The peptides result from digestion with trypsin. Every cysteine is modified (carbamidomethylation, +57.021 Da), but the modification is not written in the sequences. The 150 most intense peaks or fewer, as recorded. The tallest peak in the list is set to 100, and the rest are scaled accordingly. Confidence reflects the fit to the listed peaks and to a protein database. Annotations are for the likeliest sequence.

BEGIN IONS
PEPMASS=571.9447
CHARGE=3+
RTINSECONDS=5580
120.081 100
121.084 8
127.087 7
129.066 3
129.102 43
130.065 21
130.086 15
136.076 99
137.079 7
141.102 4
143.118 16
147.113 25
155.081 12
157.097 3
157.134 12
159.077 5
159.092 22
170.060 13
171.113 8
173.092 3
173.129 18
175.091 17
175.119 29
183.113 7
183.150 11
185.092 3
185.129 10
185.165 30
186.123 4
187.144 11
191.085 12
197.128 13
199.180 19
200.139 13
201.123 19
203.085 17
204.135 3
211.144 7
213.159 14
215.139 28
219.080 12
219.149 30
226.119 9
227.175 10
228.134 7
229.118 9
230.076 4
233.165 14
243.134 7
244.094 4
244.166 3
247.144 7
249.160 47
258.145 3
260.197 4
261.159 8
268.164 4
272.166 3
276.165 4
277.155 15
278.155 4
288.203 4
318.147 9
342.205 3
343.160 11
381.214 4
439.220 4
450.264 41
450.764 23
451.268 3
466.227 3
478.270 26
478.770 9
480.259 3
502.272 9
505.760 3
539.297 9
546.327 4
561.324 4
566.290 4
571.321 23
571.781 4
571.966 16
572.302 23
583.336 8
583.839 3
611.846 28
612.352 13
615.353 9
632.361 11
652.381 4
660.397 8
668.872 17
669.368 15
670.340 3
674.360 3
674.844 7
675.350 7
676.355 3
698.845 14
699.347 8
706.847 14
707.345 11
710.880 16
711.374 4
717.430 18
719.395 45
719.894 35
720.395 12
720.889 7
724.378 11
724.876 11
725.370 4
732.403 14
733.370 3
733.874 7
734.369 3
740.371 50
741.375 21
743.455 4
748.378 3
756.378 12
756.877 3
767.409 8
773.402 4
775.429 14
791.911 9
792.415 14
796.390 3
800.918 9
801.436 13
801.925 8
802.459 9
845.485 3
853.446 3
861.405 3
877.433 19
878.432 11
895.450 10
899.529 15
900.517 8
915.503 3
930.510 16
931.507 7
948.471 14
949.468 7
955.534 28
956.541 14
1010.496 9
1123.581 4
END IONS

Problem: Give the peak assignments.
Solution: {"175.119": "y1 +R", "276.165": "y2 +T", "480.259": "y4 +GF", "740.371": "y6 +PY", "877.433": "y7 +H", "439.220": "y7(2+)", "948.471": "y8 +A", "706.847": "y12(2+)", "756.378": "y13(2+) +V", "203.085": "b2 +MA", "466.227": "y8-17(2+)", "674.844": "y12-64(2+)", "724.378": "y13-64(2+)", "773.402": "b8-64", "175.091": "a2", "228.134": "internal AVG", "318.147": "internal PYG", "120.081": "imm F", "136.076": "imm Y", "121.084": "imm F 13C", "137.079": "imm Y 13C", "675.350": "y12-64(2+) 13C", "707.345": "y12(2+) 13C", "724.876": "y13-64(2+) 13C", "741.375": "y6 13C", "756.877": "y13(2+) 13C", "878.432": "y7 13C", "949.468": "y8 13C"}

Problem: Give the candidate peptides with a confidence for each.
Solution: MAVGFM(ox)LAHPYGFTR
Match confidence: good, 90%
Other possibilities: M(ox)AVGFMLAHPYGFTR - speculative, 5%
The fragments leave the site open.

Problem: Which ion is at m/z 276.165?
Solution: Identity of m/z 276.165: y2 - the last 2 residues (TR), charge 1+.

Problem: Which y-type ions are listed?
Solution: y1, y2, y4, y6, y7, y8, y12 and y13.